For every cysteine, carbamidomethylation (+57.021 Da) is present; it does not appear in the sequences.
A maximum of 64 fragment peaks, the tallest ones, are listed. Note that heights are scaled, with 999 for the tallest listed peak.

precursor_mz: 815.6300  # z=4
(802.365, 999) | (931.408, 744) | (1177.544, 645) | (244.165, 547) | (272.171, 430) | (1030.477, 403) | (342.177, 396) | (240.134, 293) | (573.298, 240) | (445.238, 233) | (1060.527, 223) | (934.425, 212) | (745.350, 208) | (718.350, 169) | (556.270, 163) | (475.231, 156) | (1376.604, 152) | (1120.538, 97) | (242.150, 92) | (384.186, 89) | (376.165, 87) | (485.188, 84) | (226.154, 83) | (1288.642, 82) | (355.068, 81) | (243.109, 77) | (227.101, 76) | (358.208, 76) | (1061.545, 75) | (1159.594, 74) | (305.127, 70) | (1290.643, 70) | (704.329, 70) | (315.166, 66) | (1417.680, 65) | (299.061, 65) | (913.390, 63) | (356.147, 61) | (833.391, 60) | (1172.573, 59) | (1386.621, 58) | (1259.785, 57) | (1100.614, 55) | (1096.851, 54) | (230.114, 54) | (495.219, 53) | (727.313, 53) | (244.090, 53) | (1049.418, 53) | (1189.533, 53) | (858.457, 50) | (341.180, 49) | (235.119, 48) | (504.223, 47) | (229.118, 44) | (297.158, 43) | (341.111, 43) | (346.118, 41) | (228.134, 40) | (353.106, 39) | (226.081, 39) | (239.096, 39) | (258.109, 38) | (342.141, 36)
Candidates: {"GSLGSQGAKDEPEEELQKGMGTVEGGDQSNPK": "probable"}
Molecular formula: C132H215N39O55S | Calculated mass: 3258.4946 Da | Intensity explained: 54% | Protein match: Treacle protein (TCOF1, Q13428) | Taxon: Homo sapiens | Precursor neutral mass: 3258.491 Da | Order not fixed by the main ion series: G1-G4, S5-E11, P12-K18, G19-V23, G26-D27, P31-K32
Annotation: y2-H2O at 226.154 | internal EP at 227.101 | internal VE at 229.118 | b3-H2O at 240.134 | internal LQ at 242.150 | internal DQ at 244.090 | y2 at 244.165 | b4-H2O at 297.158 | b4 at 315.166 | y3-NH3 at 341.180 | internal EPE at 356.147 | y3 at 358.208 | b5-H2O at 384.186 | y4 at 445.238 | internal EPEE at 485.188 | y5-NH3 at 556.270 | y5 at 573.298 | y7 at 745.350 | y8 at 802.365 | y9-H2O at 913.390 | y9 at 931.408 | b11 at 1030.477 | y14 at 1376.604

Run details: Biological source: Homo sapiens. The sample: material: cultured cells; fraction: HILIC fraction 14. Protease: trypsin. Fragmentation technique: HCD.